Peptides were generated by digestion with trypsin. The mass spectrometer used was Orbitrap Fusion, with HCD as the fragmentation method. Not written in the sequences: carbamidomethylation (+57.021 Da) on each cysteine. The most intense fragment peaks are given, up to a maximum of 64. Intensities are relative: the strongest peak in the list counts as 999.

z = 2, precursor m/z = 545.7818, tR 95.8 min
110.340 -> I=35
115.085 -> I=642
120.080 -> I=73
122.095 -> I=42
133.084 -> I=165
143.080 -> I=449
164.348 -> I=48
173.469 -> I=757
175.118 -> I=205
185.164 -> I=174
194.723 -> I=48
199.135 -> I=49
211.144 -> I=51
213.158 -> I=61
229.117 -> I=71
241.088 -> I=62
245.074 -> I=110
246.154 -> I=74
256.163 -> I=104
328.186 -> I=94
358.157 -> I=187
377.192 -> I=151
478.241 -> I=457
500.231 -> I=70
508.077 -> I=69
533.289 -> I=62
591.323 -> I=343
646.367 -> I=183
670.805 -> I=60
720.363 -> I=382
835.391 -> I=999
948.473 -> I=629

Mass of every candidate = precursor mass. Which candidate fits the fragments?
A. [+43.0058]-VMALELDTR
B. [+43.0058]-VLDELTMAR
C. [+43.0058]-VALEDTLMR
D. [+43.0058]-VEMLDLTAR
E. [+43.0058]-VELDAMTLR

The answer is B, [+43.0058]-VLDELTMAR. Matched b and y fragment ions: 3 for A, 11 for B, 3 for C, 4 for D and 5 for E.

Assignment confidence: probable
Interpreted peaks: y1 (175.118) | y2 (246.154) | y3 (377.192) | y4 (478.241) | y5 (591.323) | y6 (720.363) | y7 (835.391) | y8 (948.473) | b1 (143.080) | b2 (256.163) | b4 (500.231) | a1 (115.085) | LD internal (229.117) | DE internal (245.074) | LDE internal (358.157)